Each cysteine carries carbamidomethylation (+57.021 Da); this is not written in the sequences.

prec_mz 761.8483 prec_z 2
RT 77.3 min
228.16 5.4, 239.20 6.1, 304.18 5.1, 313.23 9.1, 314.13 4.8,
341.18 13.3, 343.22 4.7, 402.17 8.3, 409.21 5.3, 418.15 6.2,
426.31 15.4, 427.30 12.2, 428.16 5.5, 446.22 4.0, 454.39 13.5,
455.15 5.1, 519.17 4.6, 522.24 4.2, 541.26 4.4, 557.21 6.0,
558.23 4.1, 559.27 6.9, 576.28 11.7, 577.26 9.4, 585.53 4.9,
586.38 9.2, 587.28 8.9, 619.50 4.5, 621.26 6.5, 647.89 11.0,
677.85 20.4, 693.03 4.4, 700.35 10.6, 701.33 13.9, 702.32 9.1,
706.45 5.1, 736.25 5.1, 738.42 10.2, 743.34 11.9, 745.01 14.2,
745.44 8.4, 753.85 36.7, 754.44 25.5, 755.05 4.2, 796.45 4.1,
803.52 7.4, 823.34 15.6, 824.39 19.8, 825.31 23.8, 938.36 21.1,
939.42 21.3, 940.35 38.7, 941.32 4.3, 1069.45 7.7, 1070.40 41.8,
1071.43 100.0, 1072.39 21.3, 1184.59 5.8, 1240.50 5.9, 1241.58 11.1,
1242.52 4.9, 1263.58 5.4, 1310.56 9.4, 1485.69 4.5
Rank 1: LGLGIMDSCGTNER (prob. 0.90)
Elemental formula: C60H103N19O23S2; Share of listed intensity explained: 19%; Bond coverage: 9 of 13; From protein: Dynactin subunit 6 (AB1Y20_013688, A0AB34IHC6); Organism: Prymnesium parvum; Precursor neutral mass: 1521.682 Da
Labelled peaks:
m/z 304.18: y2
m/z 313.23: a4
m/z 341.18: b4
m/z 418.15: y3
m/z 426.31: a5
m/z 454.39: b5
m/z 519.17: y4
m/z 559.27: y5-NH3
m/z 576.28: y5
m/z 585.53: b6
m/z 700.35: b7
m/z 736.25: y6
m/z 823.34: y7
m/z 938.36: y8
m/z 1069.45: y9

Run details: The sample is from Prymnesium parvum. Sample details: strain: 12B1; material: lyophilized cell pellet; extract: tryptic peptides (urea/SDS lysate). Proteins were cut into peptides with trypsin. How were the spectra acquired? On Orbitrap Fusion, using CID. Expect fragment mass errors of up to 0.5 m/z.